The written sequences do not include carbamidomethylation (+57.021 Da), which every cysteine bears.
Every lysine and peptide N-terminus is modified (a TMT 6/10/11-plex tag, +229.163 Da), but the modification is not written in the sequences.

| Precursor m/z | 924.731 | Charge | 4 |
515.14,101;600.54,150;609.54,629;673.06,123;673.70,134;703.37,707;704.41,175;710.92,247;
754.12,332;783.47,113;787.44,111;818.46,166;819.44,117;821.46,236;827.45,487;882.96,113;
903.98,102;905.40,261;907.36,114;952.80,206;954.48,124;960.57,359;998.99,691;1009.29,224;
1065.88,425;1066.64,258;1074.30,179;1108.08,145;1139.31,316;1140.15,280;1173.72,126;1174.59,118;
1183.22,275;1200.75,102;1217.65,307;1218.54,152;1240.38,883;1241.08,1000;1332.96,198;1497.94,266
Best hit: LVHTTAIEHFQPNADLLFSDPSQSDPETK
Posterior probability: 0.90
Mods: only the fixed ones | Molecular formula: C159[13C]8H257N39[15N]2O53 | Calculated monoisotopic mass: 3694.8885 Da | Matched intensity: 61% | Species: Homo sapiens | Precursor neutral mass: 3694.895 Da | Order taken from the database: L1-Q11, P12-A14, S19-D20, P21-Q23, P26-K29
Peak labels:
515.14,101 [?];600.54,150 [?];609.54,629 [y9(2+)];673.06,123 [b16(3+)];673.70,134 [?];703.37,707 [y4];704.41,175 [y4+i];710.92,247 [?];
754.12,332 [b11(2+)];783.47,113 [?];787.44,111 [?];818.46,166 [y5];819.44,117 [?];821.46,236 [?];827.45,487 [b20(3+)];882.96,113 [?];
903.98,102 [?];905.40,261 [y6];907.36,114 [?];952.80,206 [b15(2+)];954.48,124 [y15(2+)];960.57,359 [b24(3+)];998.99,691 [b25(3+)];1009.29,224 [b16(2+)];
1065.88,425 [b17(2+)];1066.64,258 [?];1074.30,179 [?];1108.08,145 [?];1139.31,316 [b18(2+)];1140.15,280 [?];1173.72,126 [b19-H2O(2+)];1174.59,118 [?];
1183.22,275 [?];1200.75,102 [?];1217.65,307 [y9];1218.54,152 [y9+i];1240.38,883 [b20(2+)];1241.08,1000 [?];1332.96,198 [?];1497.94,266 [?]

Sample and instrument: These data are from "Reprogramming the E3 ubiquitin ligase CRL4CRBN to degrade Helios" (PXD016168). Organism(s): Homo sapiens. Recorded for this sample: run type: fraction series; strain: Jurkat; material: cells; health: T-cell acute lymphoblastic leukemia cell line; time: 4 hours; tmt channels: vehicle (DMSO) x3, ALV1 1 µM, ALV2 1 µM; fraction: 1. Proteins were digested with trypsin. Data were collected with CID fragmentation on Orbitrap Fusion Lumos. Expect fragment mass errors of up to 0.5 m/z.